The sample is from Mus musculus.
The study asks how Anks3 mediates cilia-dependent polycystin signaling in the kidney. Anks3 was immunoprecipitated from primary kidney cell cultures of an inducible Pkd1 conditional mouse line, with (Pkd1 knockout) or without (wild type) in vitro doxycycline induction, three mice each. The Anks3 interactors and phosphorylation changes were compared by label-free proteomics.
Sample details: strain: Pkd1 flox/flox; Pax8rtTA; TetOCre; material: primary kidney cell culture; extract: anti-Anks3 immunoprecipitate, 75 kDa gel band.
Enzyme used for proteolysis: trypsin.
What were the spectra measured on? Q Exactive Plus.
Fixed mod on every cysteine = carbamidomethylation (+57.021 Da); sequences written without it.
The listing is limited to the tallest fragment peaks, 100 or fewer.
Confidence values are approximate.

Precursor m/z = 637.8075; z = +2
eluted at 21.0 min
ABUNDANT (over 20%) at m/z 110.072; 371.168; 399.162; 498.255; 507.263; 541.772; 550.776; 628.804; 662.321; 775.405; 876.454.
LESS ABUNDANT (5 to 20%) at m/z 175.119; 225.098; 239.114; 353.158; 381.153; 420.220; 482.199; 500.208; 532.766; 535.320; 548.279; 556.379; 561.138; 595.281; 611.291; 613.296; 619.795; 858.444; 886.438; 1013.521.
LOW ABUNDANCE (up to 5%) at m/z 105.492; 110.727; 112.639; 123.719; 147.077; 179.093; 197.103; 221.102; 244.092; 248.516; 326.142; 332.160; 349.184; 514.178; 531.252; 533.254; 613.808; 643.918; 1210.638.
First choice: SSSHTLNQASSR (prob. 99%)
Mods: none
Calculated mass: 1273.6011 Da
Mass error: -0.5 ppm
Share of listed intensity explained: 85%
Backbone bonds with an ion: 9 of 11
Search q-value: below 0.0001
Source protein: Kinesin-like protein KIF12 (Kif12, Q9D2Z8)
Location: 217-228
Taxon: Mus musculus
Observed mass: 1273.600 Da
Residues whose order the peaks leave open: none
Interpreted peaks: immonium H 110.072, a2 147.077, y1 175.119, internal SH-CO 197.103, internal HT-H2O 221.102, internal SH 225.098, internal HT 239.114, b3-H2O 244.092, y3-NH3 332.160, y3 349.184, a4 371.168, b4-H2O 381.153, b4 399.162, y4 420.220, b5-H2O 482.199, y9-H2O^2 498.255, b5 500.208, y9^2 507.263, y5-NH3 531.252, y10-H2O^2 541.772, y5 548.279, y10^2 550.776, b6-H2O 595.281, b6 613.296, parent-H2O^2 628.804, y6 662.321, y7 775.405, y8-H2O 858.444, y8 876.454, y9 1013.521